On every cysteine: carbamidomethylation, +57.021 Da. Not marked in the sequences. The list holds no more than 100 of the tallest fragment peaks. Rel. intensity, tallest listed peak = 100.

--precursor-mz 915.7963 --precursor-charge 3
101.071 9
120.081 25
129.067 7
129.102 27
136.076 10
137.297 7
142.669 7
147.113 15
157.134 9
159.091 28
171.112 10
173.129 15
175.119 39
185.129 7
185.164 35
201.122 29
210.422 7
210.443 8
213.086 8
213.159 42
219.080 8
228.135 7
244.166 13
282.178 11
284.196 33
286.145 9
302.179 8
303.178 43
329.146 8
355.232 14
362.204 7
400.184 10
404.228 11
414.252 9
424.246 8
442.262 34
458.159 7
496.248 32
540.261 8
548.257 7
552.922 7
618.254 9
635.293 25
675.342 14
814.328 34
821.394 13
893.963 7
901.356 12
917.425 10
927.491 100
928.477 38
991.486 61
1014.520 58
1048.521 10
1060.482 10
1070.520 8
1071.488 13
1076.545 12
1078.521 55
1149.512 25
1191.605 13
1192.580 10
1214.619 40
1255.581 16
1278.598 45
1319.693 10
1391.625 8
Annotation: y1 175.12, y2 303.18, y3 404.23, y8 991.49, y8²⁺ 496.25, y9 1078.52, y10 1191.61, y25³⁺ 821.39, b2 213.16, b3 284.20, b4 355.23, b5 442.26, b15 1255.58, y8-CH4SO 927.49, y9-CH4SO 1014.52, a2 185.16, internal SPSQ 400.18, Imm-Q 101.07
Suggested sequence: LVAASPSQGGGTGGDLVSLSPTEM(+15.99)LTQR, probable
Modifications: oxidation on M24 | Calculated monoisotopic mass: 2744.3651 Da | Explained intensity: 48% | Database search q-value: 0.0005 | From protein: Thioredoxin domain-containing protein (PTTT1_LOCUS9128, A0A8J9S1N0) | Residues: 104-131 | Organism: Phaeodactylum tricornutum | Precursor neutral mass: 2744.367 Da

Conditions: In terms of species, the sample is from Phaeodactylum tricornutum. The digestion used trypsin. Spectra were acquired by HCD fragmentation; the instrument was Q Exactive HF.